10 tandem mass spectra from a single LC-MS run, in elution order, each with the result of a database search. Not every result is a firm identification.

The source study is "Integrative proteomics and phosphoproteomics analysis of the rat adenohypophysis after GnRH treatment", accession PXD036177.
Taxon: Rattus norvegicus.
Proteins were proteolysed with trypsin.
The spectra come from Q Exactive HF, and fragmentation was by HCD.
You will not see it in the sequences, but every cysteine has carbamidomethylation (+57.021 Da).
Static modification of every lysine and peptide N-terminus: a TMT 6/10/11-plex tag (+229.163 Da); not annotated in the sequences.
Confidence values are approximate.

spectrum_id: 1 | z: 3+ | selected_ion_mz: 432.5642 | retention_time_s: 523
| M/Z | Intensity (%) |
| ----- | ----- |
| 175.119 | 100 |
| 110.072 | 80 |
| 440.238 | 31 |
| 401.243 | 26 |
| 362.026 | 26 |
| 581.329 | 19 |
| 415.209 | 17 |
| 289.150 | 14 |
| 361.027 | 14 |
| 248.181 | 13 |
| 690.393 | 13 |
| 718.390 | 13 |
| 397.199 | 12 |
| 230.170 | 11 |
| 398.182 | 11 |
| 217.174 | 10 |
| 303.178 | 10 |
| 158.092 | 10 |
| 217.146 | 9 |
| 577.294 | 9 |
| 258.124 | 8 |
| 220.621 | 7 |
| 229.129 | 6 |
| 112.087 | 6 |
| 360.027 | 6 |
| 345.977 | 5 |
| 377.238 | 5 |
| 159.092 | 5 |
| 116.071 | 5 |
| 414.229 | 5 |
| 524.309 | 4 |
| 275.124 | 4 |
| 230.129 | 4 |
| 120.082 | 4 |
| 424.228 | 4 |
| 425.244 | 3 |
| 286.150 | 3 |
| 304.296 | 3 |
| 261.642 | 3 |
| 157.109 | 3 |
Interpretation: FFGHHHQR selected as M+1 [near certain, 99%]
PTMs: only the fixed ones
Share of listed intensity explained: 64%
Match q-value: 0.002
Organism: Rattus norvegicus
Annotation: {"y(1)": 175.12, "y(2)": 303.18, "y(3)": 440.24, "y(3)^2": 220.62, "y(4)": 577.29, "y(4)^2": 289.15, "b(1)": 377.24, "b(2)": 524.31, "b(3)": 581.33, "b(4)": 718.39, "y(1)-H2O": 157.11, "y(1)-NH3": 158.09, "y(2)-NH3": 286.15, "a(4)": 690.39, "HH internal": 275.12, "immonium H": 110.07, "immonium R-NH3": 112.09, "immonium F": 120.08, "whole tag": 230.17}

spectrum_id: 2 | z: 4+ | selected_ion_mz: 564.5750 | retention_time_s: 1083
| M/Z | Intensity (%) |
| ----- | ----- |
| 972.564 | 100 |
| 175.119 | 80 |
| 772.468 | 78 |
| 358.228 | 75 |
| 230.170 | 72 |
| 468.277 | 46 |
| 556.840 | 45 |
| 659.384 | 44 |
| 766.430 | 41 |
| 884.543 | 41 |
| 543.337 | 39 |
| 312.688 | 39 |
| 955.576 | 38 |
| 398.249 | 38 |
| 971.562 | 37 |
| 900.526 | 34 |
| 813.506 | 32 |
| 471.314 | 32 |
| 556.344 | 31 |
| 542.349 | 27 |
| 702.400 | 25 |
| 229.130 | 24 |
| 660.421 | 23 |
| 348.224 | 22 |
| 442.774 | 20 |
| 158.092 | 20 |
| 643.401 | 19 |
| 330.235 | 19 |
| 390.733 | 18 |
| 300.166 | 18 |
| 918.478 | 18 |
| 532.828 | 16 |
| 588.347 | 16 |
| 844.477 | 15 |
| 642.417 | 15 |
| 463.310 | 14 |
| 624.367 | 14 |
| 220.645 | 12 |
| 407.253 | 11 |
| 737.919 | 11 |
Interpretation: THVGVGAGAKPQDDSK selected as M+1 [near certain, 99%]
PTMs: only the fixed ones
Share of listed intensity explained: 30%
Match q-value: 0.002
Organism: Rattus norvegicus
Annotation: {"y(2)": 463.31, "y(6)": 918.48, "y(9)^2": 702.40, "y(10)^2": 737.92, "y(11)^2": 766.43, "y(13)^2": 844.48, "b(2)": 468.28, "b(4)": 624.37, "b(4)^2": 312.69, "b(6)^2": 390.73, "b(12)-H2O^2": 772.47, "whole tag": 230.17}

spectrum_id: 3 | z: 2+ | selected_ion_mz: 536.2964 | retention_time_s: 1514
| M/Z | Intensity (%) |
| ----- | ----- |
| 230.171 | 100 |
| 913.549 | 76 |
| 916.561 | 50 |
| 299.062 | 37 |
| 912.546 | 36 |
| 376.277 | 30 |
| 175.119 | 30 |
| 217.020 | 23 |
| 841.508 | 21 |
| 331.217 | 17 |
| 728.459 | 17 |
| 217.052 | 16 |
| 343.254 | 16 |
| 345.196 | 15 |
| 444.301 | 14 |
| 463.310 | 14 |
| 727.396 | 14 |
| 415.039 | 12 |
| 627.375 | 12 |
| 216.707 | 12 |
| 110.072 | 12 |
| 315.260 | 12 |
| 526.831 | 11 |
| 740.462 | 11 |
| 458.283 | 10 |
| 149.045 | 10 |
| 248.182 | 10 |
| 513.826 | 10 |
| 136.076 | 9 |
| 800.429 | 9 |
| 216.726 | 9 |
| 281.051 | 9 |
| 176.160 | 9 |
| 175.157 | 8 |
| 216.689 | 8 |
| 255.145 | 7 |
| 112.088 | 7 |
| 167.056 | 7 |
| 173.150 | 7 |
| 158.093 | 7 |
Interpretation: DLPMNPR [toss-up, 40%]
Annotation: {"y(1)": 175.12, "y(6)": 727.40, "b(1)": 345.20, "b(2)": 458.28, "b(5)": 800.43, "y(1)-NH3": 158.09, "y(2)-NH3": 255.15, "immonium R-NH3": 112.09, "whole tag": 230.17}

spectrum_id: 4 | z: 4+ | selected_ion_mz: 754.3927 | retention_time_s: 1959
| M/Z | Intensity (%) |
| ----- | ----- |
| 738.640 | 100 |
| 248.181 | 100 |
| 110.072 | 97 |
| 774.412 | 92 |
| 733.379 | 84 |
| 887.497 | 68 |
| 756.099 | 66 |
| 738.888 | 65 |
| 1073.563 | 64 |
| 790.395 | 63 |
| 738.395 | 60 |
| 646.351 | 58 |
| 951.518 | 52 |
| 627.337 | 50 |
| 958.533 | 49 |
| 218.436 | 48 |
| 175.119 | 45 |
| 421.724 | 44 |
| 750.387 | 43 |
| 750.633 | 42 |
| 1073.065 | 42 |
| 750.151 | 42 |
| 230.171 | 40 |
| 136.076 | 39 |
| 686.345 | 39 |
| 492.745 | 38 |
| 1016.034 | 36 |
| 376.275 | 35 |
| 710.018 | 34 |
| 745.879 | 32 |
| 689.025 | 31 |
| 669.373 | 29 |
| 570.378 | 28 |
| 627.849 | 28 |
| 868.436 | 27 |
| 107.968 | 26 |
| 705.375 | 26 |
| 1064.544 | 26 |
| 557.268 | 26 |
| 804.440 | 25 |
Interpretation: SRIMQDHNEGSSLQNQALQTLQER selected as M+2 [toss-up, 55%]
Annotation: {"y(1)": 175.12, "y(5)": 646.35, "y(6)": 774.41, "y(7)": 887.50, "y(8)": 958.53, "immonium H": 110.07, "whole tag": 230.17}

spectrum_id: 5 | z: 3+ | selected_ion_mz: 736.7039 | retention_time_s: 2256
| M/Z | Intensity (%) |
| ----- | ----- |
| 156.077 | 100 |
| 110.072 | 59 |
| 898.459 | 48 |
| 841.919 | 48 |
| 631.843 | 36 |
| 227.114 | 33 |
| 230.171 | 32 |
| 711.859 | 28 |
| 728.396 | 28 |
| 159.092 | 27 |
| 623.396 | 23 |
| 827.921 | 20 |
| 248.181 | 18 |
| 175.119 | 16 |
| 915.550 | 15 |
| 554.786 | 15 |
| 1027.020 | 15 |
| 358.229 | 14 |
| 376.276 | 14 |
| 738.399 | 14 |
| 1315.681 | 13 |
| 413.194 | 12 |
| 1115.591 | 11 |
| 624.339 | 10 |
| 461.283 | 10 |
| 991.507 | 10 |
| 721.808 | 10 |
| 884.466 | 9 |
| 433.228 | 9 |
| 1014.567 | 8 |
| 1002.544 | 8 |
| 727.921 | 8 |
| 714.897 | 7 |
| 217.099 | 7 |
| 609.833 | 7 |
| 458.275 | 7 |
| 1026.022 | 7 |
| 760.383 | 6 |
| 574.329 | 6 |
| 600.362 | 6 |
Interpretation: YGNKPEDCPYLWAH [near certain, 99%]
PTMs: only the fixed ones
Share of listed intensity explained: 61%
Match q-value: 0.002
Organism: Rattus norvegicus
Annotation: {"y(1)": 156.08, "y(2)": 227.11, "y(3)": 413.19, "b(4)^2": 461.28, "b(6)^2": 574.33, "b(7)^2": 631.84, "b(8)^2": 711.86, "b(9)^2": 760.38, "b(10)^2": 841.92, "b(11)^2": 898.46, "b(12)^2": 991.51, "b(13)^2": 1027.02, "immonium H": 110.07, "immonium W": 159.09, "whole tag": 230.17}

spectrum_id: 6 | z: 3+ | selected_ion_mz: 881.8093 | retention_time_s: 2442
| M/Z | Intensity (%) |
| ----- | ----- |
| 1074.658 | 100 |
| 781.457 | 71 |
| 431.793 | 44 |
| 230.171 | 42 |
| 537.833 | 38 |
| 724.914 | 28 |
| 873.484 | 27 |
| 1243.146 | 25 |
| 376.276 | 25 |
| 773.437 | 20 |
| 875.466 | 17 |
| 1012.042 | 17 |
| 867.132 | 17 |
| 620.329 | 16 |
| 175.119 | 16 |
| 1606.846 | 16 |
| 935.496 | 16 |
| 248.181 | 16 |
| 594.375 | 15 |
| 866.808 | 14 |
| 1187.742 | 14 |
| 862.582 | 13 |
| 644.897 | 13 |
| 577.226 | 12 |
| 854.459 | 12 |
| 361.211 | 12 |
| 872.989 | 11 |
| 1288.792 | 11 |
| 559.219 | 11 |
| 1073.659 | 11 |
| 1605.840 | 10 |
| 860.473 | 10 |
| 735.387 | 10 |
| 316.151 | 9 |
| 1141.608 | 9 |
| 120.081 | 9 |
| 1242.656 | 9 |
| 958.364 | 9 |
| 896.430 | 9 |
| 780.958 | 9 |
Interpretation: MASTPASYGNTTTKPMGLLSR selected as M+1 [very likely, 90%]
PTMs: only the fixed ones
Share of listed intensity explained: 19%
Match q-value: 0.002
Organism: Rattus norvegicus
Annotation: {"y(1)": 175.12, "y(7)": 773.44, "y(17)^2": 1012.04, "y(20)^2": 1141.61, "b(1)": 361.21, "b(4)": 620.33, "b(14)^2": 935.50, "whole tag": 230.17}

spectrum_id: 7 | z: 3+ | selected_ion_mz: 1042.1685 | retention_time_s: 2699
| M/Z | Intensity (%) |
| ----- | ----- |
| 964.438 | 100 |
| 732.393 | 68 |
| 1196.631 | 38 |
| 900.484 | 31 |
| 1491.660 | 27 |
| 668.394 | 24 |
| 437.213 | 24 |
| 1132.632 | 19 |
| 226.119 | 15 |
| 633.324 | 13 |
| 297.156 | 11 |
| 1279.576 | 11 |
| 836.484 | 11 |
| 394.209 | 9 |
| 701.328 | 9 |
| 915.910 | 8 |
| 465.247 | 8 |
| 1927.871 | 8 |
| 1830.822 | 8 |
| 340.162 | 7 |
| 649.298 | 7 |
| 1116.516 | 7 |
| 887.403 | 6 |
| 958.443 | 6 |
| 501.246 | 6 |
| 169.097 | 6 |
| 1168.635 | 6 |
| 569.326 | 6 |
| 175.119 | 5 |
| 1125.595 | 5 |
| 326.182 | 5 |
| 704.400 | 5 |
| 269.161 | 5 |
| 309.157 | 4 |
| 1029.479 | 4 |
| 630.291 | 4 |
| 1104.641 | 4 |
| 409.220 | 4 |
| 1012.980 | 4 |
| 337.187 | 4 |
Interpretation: M[+15.9949]GQAVPAPAGAPPGGQPDYSAAWAEYYR selected as M+1 [near certain, 99%]
PTMs: oxidation on M1
Share of listed intensity explained: 95%
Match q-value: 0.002
Organism: Rattus norvegicus
Annotation: {"y(1)": 175.12, "y(3)": 501.25, "y(4)": 630.29, "y(5)": 701.33, "y(6)": 887.40, "y(7)": 958.44, "y(8)": 1029.48, "y(9)": 1116.52, "y(10)": 1279.58, "y(12)": 1491.66, "y(16)": 1830.82, "y(16)^2": 915.91, "y(17)": 1927.87, "y(17)^2": 964.44, "b(4)": 633.32, "b(5)": 732.39, "b(7)": 900.48, "b(10)": 1125.60, "b(11)": 1196.63, "b(4)-CH4SO": 569.33, "b(5)-CH4SO": 668.39, "b(7)-CH4SO": 836.48, "b(11)-CH4SO": 1132.63, "a(5)": 704.40, "a(11)": 1168.64, "PA internal": 169.10, "QP internal": 226.12, "APAG internal": 297.16, "PPGG internal": 309.16, "PAPA internal": 337.19, "PGGQ internal": 340.16, "PAPAG internal": 394.21, "PPGGQ internal": 437.21, "PAPAGA internal": 465.25}

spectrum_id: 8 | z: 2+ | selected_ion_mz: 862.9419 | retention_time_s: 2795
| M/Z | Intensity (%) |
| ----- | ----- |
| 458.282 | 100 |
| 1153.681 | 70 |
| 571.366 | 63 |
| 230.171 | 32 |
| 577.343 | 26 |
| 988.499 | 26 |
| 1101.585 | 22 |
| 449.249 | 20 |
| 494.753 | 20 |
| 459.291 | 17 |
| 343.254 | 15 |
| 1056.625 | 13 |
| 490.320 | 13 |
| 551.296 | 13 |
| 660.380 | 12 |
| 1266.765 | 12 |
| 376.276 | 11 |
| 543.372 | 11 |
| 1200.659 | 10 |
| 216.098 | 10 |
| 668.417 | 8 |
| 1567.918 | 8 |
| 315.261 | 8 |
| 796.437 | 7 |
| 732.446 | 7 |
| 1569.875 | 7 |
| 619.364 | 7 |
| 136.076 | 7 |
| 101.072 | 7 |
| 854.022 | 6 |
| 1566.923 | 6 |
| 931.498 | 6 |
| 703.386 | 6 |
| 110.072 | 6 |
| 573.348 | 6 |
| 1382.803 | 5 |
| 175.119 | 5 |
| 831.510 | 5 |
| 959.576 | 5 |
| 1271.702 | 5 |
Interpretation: LTESPCALVASQYG [near certain, 99%]
PTMs: only the fixed ones
Share of listed intensity explained: 23%
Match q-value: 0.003
Organism: Rattus norvegicus
Annotation: {"b(1)": 343.25, "b(3)": 573.35, "b(4)": 660.38, "b(7)": 988.50, "b(8)": 1101.59, "b(9)": 1200.66, "b(10)": 1271.70, "a(1)": 315.26, "immonium Q": 101.07, "immonium Y": 136.08, "whole tag": 230.17}

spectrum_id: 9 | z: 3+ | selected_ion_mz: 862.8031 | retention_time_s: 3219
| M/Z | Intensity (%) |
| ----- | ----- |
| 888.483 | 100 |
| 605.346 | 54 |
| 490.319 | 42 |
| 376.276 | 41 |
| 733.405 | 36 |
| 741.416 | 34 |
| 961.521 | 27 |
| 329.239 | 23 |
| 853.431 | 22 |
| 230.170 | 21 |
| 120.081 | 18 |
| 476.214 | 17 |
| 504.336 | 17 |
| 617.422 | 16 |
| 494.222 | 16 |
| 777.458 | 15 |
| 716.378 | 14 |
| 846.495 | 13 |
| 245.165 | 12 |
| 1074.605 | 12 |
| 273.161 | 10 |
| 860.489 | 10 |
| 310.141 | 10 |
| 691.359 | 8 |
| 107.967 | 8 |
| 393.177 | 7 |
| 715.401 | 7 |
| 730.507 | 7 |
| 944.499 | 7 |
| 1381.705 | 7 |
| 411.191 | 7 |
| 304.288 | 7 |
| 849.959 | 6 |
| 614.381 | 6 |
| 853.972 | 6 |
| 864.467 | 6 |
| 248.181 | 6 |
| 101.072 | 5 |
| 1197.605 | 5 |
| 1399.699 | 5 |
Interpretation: VPWEFPPDTTLLDLQN[+0.9840]NK [very likely, 95%]
PTMs: deamidation on N16
Share of listed intensity explained: 72%
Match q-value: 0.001
Organism: Rattus norvegicus
Annotation: {"y(1)": 376.28, "y(2)": 490.32, "y(3)": 605.35, "y(4)": 733.41, "y(5)": 846.50, "y(6)": 961.52, "y(7)": 1074.61, "y(13)^2": 849.96, "b(1)": 329.24, "b(4)": 741.42, "b(5)": 888.48, "b(8)": 1197.61, "b(10)": 1399.70, "y(4)-NH3": 716.38, "y(6)-NH3": 944.50, "b(10)-H2O": 1381.71, "a(5)": 860.49, "PPD internal": 310.14, "PPDT internal": 411.19, "immonium Q": 101.07, "immonium F": 120.08, "whole tag": 230.17}

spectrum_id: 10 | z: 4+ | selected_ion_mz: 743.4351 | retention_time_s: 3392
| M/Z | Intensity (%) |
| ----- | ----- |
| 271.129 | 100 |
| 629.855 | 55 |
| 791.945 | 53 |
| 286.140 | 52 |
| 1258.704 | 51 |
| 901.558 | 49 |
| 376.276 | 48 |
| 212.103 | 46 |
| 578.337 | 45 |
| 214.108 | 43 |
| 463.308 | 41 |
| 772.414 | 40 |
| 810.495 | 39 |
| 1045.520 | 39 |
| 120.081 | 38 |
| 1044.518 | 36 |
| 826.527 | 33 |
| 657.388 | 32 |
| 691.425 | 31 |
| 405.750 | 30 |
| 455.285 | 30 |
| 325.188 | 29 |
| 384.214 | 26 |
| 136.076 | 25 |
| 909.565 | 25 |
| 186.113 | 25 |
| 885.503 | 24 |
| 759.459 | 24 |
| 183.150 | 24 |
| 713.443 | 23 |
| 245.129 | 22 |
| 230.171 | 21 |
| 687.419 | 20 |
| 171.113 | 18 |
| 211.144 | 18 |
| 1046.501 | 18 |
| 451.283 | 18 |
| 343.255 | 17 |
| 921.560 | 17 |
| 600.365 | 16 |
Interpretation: IPLQEVLATPSLSASFNAPLLDSK selected as M+1 [very likely, 90%]
PTMs: only the fixed ones
Share of listed intensity explained: 32%
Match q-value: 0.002
Organism: Rattus norvegicus
Annotation: {"y(1)": 376.28, "y(2)": 463.31, "y(3)": 578.34, "y(4)": 691.43, "y(6)": 901.56, "y(6)^2": 451.28, "b(1)": 343.26, "b(5)": 810.50, "b(6)": 909.57, "TPS internal": 286.14, "immonium F": 120.08, "whole tag": 230.17}